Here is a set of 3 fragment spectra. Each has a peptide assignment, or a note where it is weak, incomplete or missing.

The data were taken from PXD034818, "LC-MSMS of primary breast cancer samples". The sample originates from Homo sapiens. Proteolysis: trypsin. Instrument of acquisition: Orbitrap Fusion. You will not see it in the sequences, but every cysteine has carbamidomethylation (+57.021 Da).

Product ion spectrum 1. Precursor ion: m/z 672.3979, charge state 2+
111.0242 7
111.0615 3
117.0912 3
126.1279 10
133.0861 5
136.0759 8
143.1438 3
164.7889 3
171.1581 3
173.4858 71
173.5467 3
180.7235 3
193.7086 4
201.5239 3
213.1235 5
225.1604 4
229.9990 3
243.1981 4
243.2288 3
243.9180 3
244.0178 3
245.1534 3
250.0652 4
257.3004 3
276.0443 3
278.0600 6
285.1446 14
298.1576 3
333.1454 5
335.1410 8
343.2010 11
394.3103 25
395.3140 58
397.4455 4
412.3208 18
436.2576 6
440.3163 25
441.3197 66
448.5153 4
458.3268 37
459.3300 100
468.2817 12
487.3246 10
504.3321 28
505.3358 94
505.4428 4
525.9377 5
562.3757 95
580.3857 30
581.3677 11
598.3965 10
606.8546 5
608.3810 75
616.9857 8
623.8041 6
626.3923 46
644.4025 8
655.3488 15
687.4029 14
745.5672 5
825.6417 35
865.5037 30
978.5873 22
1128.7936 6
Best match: none found

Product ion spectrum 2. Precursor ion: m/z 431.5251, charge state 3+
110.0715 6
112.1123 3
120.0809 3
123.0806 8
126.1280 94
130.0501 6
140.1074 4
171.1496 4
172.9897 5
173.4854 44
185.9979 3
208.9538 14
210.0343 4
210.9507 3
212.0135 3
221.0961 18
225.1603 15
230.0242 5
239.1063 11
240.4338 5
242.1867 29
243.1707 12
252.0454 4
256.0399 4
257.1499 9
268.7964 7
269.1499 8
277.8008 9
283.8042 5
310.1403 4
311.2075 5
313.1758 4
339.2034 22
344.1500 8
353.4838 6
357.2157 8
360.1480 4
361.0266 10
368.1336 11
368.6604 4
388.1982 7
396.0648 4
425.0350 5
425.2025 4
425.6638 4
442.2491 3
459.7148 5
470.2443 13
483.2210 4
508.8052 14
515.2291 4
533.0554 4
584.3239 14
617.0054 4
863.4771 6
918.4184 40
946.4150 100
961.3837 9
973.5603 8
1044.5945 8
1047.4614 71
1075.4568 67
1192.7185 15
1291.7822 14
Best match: unknown

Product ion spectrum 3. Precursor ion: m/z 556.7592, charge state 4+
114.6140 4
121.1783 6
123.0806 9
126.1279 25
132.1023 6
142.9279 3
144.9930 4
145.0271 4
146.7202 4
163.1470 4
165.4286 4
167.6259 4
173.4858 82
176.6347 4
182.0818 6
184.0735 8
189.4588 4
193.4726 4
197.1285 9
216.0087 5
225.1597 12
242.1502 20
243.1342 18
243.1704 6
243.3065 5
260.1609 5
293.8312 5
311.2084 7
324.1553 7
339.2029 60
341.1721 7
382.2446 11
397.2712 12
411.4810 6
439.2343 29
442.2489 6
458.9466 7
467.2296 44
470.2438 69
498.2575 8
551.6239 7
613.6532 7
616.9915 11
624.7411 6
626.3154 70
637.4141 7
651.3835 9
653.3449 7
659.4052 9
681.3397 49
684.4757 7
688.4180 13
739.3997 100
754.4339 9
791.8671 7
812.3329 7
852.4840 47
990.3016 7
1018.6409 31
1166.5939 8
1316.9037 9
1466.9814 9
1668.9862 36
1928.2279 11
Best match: no confident match